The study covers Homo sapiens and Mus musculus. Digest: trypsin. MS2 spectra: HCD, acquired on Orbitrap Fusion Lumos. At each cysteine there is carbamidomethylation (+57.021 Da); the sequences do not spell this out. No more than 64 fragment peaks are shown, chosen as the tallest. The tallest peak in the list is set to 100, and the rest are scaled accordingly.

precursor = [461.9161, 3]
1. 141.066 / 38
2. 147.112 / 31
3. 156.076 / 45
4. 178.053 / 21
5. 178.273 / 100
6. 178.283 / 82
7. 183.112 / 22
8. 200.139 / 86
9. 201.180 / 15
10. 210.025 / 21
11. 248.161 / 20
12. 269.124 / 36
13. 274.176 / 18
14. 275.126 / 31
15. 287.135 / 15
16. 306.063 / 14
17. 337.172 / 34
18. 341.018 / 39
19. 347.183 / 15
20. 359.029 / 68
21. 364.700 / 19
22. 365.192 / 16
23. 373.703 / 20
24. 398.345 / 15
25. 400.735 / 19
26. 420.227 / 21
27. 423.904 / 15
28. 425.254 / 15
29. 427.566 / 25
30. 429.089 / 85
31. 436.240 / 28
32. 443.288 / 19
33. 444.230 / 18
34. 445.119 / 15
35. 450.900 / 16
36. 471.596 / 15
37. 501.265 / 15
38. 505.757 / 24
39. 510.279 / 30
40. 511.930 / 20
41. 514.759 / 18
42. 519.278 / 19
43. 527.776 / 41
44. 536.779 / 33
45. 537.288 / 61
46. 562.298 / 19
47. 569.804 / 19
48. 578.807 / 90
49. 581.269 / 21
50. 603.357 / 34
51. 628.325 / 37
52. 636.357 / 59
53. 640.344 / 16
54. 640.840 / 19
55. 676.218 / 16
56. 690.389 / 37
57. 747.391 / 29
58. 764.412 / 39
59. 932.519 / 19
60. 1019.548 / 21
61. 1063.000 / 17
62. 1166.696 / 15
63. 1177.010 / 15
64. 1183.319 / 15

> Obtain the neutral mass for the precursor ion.
With 1.00728 as the proton mass, (m/z − 1.00728) × 3 = 1382.726 Da.

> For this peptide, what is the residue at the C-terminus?
K, lysine.

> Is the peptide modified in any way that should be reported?
No reportable modification.

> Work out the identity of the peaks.
147.112 is y1; 603.357 is y5; 690.389 is y6; 932.519 is y8; 1019.548 is y9; 510.279 is y9++; 578.807 is y10++; 423.904 is y11+++; 365.192 is b3; 581.269 is b5; 501.265 is y9-H2O++; 569.804 is y10-H2O++; 347.183 is b3-H2O; 200.139 is a2

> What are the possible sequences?
NLHSEISGKRDK, 0.99